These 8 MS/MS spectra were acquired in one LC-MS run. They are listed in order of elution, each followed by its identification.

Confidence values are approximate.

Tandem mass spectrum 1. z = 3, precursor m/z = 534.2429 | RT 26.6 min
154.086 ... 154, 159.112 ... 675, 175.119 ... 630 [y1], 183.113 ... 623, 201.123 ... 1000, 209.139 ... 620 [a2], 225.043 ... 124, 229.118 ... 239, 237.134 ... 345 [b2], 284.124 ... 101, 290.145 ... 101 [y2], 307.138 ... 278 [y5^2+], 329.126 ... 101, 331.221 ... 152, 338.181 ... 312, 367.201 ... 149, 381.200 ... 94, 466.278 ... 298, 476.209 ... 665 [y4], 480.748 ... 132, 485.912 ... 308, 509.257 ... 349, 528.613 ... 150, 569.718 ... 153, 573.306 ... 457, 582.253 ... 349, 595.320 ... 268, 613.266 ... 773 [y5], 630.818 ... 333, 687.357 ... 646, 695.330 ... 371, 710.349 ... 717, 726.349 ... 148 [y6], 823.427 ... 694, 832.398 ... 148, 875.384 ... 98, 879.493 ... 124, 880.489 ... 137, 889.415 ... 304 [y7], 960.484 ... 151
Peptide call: HVSC(+57.02)VEYIHGEDR
Posterior probability: 99%

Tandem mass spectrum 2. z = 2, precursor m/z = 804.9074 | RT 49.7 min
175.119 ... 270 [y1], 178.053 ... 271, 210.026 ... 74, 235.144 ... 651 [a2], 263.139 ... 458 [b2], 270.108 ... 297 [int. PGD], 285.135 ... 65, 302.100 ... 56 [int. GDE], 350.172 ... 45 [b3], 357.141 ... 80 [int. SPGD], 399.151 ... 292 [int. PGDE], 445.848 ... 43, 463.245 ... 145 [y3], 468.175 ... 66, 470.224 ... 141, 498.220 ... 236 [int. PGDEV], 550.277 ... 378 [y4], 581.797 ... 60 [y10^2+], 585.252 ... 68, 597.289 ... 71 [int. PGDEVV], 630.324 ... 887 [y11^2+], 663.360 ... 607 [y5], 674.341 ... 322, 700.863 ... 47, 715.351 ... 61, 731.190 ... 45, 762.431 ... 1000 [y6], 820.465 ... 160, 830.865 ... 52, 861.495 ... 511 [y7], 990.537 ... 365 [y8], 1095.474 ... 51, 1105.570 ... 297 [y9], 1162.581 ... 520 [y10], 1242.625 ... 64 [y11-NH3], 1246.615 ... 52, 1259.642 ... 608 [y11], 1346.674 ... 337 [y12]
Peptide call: VYSPGDEVVLSC(+57.02)KR
Posterior probability: 99%

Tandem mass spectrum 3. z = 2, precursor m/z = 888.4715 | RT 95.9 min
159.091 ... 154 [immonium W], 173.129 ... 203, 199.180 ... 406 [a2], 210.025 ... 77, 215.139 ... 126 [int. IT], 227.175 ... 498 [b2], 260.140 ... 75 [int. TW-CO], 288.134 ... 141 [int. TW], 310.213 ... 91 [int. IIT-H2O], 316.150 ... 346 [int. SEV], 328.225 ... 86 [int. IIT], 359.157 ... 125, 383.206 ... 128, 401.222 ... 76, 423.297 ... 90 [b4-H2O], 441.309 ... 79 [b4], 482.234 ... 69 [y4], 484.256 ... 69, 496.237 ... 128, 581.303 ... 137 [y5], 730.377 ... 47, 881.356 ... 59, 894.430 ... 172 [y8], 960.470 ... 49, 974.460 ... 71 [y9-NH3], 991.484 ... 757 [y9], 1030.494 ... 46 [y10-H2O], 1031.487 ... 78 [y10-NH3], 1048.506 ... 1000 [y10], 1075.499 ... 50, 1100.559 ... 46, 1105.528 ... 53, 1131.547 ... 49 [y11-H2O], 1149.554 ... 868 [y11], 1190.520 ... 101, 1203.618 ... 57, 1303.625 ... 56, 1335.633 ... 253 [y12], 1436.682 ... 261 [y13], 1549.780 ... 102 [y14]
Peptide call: IIITWTGPPSEVSGYR
Posterior probability: 99%

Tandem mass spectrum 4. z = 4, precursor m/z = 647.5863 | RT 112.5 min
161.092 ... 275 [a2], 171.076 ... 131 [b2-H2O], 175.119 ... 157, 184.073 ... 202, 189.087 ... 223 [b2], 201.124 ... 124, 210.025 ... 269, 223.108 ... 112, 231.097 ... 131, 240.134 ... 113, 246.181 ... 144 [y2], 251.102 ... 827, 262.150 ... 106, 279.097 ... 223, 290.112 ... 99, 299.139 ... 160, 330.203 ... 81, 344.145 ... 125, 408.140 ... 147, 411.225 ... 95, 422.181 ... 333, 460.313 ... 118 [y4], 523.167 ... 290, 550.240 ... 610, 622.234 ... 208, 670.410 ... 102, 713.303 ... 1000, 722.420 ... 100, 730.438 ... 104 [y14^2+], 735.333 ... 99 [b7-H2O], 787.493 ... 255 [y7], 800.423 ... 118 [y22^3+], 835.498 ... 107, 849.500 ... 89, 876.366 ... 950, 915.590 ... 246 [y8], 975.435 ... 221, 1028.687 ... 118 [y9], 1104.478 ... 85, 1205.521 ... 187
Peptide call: STGSYEKEMDGSSSLIKDIVTLVK
Posterior probability: 90%
Probably mixed in: DYEDVITEVYYQC(+57.02)SR, 3+, precursor 647.28. Ions: 175.119 y1; 262.150 y2; 279.097 b2; 408.140 b3; 422.181 y3; 523.167 b4; 550.240 y4; 622.234 b5; 713.303 y5; 876.366 y6; 975.435 y7; 1104.478 y8; 1205.521 y9

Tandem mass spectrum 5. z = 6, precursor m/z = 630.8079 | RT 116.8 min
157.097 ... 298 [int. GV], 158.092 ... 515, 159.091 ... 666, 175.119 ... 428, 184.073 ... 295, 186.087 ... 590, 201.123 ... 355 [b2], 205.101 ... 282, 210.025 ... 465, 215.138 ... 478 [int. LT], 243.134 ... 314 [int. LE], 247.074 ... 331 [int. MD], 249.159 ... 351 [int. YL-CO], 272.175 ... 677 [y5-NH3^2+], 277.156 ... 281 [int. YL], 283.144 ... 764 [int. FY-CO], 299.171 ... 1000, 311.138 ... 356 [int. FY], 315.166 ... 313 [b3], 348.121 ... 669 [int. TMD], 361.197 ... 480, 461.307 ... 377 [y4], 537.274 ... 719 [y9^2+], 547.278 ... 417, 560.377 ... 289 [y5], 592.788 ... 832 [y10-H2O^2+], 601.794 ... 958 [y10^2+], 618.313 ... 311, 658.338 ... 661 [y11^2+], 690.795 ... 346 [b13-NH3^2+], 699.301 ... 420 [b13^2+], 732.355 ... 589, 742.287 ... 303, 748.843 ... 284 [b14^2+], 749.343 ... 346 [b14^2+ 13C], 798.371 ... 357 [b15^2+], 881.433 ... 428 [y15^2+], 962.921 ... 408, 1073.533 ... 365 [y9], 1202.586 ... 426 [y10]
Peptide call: LSNVNQMEHGETGVVFYLTMDVLETDC(+57.02)HVVSKK
Posterior probability: 90%

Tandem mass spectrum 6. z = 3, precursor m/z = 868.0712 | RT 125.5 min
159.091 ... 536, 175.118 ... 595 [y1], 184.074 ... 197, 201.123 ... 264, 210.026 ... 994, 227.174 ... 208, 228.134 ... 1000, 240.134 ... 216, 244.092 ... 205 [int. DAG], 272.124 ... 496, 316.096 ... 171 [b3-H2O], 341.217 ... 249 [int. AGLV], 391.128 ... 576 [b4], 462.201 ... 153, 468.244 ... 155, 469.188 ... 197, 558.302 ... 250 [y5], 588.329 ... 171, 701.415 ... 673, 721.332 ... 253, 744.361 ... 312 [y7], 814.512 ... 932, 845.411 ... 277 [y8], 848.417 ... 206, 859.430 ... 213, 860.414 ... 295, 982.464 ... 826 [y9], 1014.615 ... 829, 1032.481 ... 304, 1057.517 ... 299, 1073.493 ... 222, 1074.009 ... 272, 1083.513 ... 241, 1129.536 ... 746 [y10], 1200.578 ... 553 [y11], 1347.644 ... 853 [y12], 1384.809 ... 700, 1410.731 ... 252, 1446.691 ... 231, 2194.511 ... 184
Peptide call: DSMGVFYDAGLVFAFHTGEGTPQR
Posterior probability: 90%

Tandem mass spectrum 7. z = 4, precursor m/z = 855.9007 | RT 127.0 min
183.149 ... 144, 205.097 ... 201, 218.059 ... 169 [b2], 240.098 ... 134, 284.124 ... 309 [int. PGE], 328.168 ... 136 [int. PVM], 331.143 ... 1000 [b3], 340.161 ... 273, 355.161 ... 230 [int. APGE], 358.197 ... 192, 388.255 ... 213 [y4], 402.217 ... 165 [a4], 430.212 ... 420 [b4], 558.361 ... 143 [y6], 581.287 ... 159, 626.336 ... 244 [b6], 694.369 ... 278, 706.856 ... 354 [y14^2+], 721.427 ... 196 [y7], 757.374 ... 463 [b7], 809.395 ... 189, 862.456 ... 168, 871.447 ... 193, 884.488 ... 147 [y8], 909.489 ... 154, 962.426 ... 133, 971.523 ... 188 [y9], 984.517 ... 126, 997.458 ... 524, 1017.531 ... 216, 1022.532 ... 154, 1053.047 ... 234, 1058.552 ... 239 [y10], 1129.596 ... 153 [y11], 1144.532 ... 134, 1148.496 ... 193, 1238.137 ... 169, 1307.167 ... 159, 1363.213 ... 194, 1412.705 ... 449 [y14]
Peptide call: C(+57.02)GLVPVMVEQYDADLC(+57.02)SAPGEASSYYAVAVAK
Posterior probability: 90%

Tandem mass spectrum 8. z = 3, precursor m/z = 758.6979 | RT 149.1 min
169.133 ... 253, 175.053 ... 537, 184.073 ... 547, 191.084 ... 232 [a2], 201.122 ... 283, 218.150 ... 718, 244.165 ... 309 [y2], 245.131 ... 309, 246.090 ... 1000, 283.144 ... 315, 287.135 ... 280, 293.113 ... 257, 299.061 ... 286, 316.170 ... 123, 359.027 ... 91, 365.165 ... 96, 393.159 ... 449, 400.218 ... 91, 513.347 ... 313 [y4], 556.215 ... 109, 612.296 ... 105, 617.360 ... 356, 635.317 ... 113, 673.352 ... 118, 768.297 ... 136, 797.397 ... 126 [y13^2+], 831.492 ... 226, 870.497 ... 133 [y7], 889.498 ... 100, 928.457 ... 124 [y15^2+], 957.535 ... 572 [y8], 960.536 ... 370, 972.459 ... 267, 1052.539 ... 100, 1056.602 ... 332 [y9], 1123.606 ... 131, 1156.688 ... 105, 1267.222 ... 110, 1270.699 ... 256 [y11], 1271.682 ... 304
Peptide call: MSISDFYC(+57.02)DVVSELDRLPK
Posterior probability: 90%

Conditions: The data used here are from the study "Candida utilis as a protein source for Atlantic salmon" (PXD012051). Origin (species): Salmo salar. Plasma diluted to 40 µg protein, in-solution trypsin digestion, ZipTip C18 cleanup; nanoLC on 50 cm Acclaim PepMap C18 coupled to Q Exactive, DDA top-10 HCD, label-free MS1 quantification with MaxQuant. Sample conditions: material: blood plasma. Digest: trypsin. Spectra from Q Exactive.